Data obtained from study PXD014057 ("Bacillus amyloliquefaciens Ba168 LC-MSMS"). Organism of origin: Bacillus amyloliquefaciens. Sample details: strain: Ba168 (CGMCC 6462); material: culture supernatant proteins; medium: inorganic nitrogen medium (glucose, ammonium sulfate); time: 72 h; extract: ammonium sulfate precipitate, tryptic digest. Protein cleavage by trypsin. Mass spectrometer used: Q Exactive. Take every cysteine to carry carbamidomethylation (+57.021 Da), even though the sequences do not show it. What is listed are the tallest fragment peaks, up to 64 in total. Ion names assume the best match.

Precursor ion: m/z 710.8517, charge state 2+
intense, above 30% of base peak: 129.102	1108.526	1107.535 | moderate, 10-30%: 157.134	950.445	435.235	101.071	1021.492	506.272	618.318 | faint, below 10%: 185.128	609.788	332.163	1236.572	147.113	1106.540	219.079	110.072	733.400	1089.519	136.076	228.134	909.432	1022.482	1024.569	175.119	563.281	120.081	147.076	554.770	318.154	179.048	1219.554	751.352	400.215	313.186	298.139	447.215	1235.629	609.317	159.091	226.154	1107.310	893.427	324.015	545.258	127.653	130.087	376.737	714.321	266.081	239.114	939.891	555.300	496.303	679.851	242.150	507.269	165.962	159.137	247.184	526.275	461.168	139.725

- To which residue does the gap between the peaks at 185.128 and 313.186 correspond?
  The spacing of 128.058 matches glutamine (Q), whose residue mass is 128.059.

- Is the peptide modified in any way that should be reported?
  Modifications to report: none.

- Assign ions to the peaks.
  1108.526 (y10), 157.134 (a2), 950.445 (y8), 435.235 (y3), 101.071 (immonium Q), 1021.492 (y9), 506.272 (y4), 185.128 (b2), 609.788 (y11-H2O²⁺), 332.163 (int. APY), 1236.572 (y11), 733.400 (y6), 136.076 (immonium Y), 175.119 (y1), 554.770 (y10²⁺), 1219.554 (y11-NH3), 400.215 (b4), 313.186 (b3), 447.215 (y7²⁺), 893.427 (y7)

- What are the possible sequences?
  AIQSAGCQVAPYR [confident, 99%]

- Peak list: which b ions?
  b2, b3 and b4.

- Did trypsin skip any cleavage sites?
  None were missed.

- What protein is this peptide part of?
  N5-carboxyaminoimidazole ribonucleotide synthase (purK, A0AAP7N646), residues 128 to 140.

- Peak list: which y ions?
  y1, y3, y4, y6, y7, y8, y9, y10 and y11.